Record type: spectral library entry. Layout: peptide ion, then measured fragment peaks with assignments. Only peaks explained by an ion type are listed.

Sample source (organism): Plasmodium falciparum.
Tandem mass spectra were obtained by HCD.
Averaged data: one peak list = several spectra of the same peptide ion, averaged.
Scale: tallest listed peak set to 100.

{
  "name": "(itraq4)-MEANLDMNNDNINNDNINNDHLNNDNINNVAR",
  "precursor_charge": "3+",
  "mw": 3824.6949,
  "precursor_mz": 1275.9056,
  "peaks": [[110.0715,47,"Imm-H"],[145.1087,36,"intact tag"],[158.0924,8,"y1-NH3"],[175.1194,61,"y1"],[200.1398,13,"int NL-CO"],[228.1347,14,"int NL"],[229.0937,23,"int NN"],[230.0775,21,"int ND"],[246.1569,19,"y2"],[248.1551,18,"a1"],[251.1504,8,"int HL"],[253.0938,8,"int DH"],[276.1507,23,"b1"],[344.1212,18,"int NND"],[405.1938,47,"b2"],[459.2687,15,"y4"],[476.2311,50,"b3"],[573.3111,32,"y5"],[590.2747,100,"b4"],[703.3581,41,"b5"],[800.4398,71,"y7"],[818.3854,88,"b6"],[915.4668,16,"y8"],[1029.5089,27,"y9"],[1143.5547,54,"y10"],[1256.6368,25,"y11"],[1393.6951,16,"y12"]]
}
Match confidence: near certain, 99%

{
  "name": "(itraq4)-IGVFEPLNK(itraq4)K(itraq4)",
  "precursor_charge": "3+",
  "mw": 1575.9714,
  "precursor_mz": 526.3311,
  "peaks": [[129.1021,20,"int GV-CO"],[145.1078,69,"intact tag"],[157.0969,9,"int GV"],[183.1489,9,"int PL-CO"],[211.1438,4,"int PL"],[219.1488,5,"int VF-CO"],[230.1974,10,"a1"],[247.1438,4,"int VF"],[249.1229,11,"int FE-CO"],[258.1929,10,"b1"],[277.1178,17,"int FE"],[282.2091,3,"y2²⁺"],[291.2144,57,"y1"],[304.1650,12,"int GVF"],[315.2143,11,"b2"],[325.1861,4,"int PLN"],[339.2302,14,"y3²⁺"],[386.2882,30,"a3"],[387.2472,5,"int NK(itraq4)"],[395.7724,10,"y4²⁺"],[414.2829,46,"b3"],[435.7866,3,"y5-NH3²⁺"],[444.2991,100,"y5²⁺"],[499.8149,16,"y6-H2O²⁺"],[508.8204,6,"y6²⁺"],[533.3546,15,"a4"],[561.3518,23,"b4"],[563.4114,18,"y2"],[582.3557,9,"y7²⁺"],[597.3841,6,"int PLNK(itraq4)"],[660.3937,6,"y9²⁺"],[660.9020,6,"y9²⁺ M+1"],[662.3983,4,"a5"],[677.4546,26,"y3"],[690.3941,22,"b5"],[790.5388,11,"y4"],[887.5913,41,"y5"],[998.6210,4,"y6-H2O"],[1016.6350,3,"y6"]]
}
Match confidence: near certain, 99%

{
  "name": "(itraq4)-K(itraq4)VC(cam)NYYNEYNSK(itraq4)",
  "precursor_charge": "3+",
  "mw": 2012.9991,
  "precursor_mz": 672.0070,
  "peaks": [[136.0757,25,"Imm-Y"],[145.1082,18,"intact tag"],[291.2152,78,"y1"],[360.2363,11,"y2-H2O"],[378.2466,82,"y2"],[395.7278,100,"b4²⁺"],[475.2635,15,"y3-NH3"],[477.2592,84,"b5²⁺"],[492.2899,79,"y3"],[516.3739,10,"b2"],[558.7892,15,"b6²⁺"],[607.2968,16,"b7-NH3²⁺"],[615.8126,73,"b7²⁺"],[655.3540,96,"y4"],[666.3312,38,"p-NH3³⁺"],[680.3322,32,"b8²⁺"],[766.3854,11,"y5-H2O"],[784.3945,26,"y5"],[790.4478,46,"b4"],[881.4137,11,"y6-NH3"],[898.4367,49,"y6"],[953.5137,20,"b5"]]
}
Match confidence: near certain, 99%

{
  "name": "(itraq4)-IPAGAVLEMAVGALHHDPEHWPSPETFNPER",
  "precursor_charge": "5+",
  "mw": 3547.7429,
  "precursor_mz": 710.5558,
  "peaks": [[110.0714,33,"Imm-H"],[145.1086,14,"intact tag"],[157.0973,5,"int VG"],[159.0919,30,"Imm-W"],[175.1192,11,"y1"],[185.0923,9,"int PS"],[203.0850,6,"int MA"],[215.1393,11,"int LE-CO"],[226.1186,8,"int PAG"],[227.1032,8,"int PE"],[228.1347,7,"int GAV"],[230.1983,8,"a1"],[243.1341,22,"int LE"],[258.1934,22,"b1"],[296.1508,6,"int HW-CO"],[297.1560,26,"int PAGA"],[324.1460,6,"int HW"],[364.1621,13,"int PEH"],[384.1873,6,"y3-NH3"],[390.1523,8,"int HHD"],[396.2247,17,"int PAGAV"],[401.2149,16,"y3"],[426.2837,5,"b3"],[483.3057,21,"b4"],[495.2382,15,"y8²⁺"],[498.2307,8,"y4-NH3"],[515.2578,10,"y4"],[526.3496,6,"a5"],[554.3427,100,"b5"],[587.2809,5,"y10²⁺"],[625.4174,7,"a6"],[653.4117,100,"b6"],[662.3260,12,"y5"],[763.3734,18,"y6"],[766.4957,13,"b7"],[861.8972,7,"y14²⁺"],[895.5384,18,"b8"],[987.9405,6,"y16²⁺"],[989.4692,33,"y8"],[1076.4989,13,"y9"],[1173.5552,91,"y10"],[1359.6328,7,"y11"]]
}
Match confidence: near certain, 99%

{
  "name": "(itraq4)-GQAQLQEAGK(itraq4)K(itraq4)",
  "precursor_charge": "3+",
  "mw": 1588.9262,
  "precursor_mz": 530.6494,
  "peaks": [[291.2148,23,"y1"],[310.7190,7,"y3²⁺"],[330.1889,21,"b2"],[346.2391,49,"y4²⁺"],[401.2266,24,"b3"],[401.7552,11,"y5-H2O²⁺"],[410.7615,10,"y5²⁺"],[465.7819,10,"y6-H2O²⁺"],[466.2779,22,"y6-NH3²⁺"],[474.7901,11,"y6²⁺"],[524.6436,50,"p-H2O³⁺"],[524.9758,100,"p-NH3³⁺"],[563.4112,8,"y2"],[586.3526,7,"y8-H2O²⁺"],[586.8485,18,"y8-NH3²⁺"],[595.3630,14,"y8²⁺"],[620.4341,46,"y3"],[630.8800,33,"y9²⁺"],[642.3701,40,"b5"],[650.3674,8,"b10²⁺"],[686.3986,11,"y10-NH3²⁺"],[691.4713,40,"y4"],[694.9068,7,"y10²⁺"],[770.4293,17,"b6"],[802.5045,10,"y5-H2O"],[820.5151,27,"y5"],[899.4720,14,"b7"],[931.5507,9,"y6-NH3"],[948.5735,8,"y6"]]
}
Match confidence: near certain, 99%

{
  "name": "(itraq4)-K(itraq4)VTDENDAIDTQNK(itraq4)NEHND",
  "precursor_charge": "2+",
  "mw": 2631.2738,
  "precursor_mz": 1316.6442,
  "peaks": [[252.1050,12,"int HN"],[417.3053,27,"b1"],[516.3755,18,"b2"],[732.4448,100,"b4"],[861.4865,17,"b5"],[1014.4730,13,"y7"],[1090.5582,60,"b7"],[1161.5962,19,"b8"],[1243.5967,17,"y9"],[1308.1215,15,"p-NH3²⁺"],[1389.7264,15,"b10"]]
}
Match confidence: near certain, 99%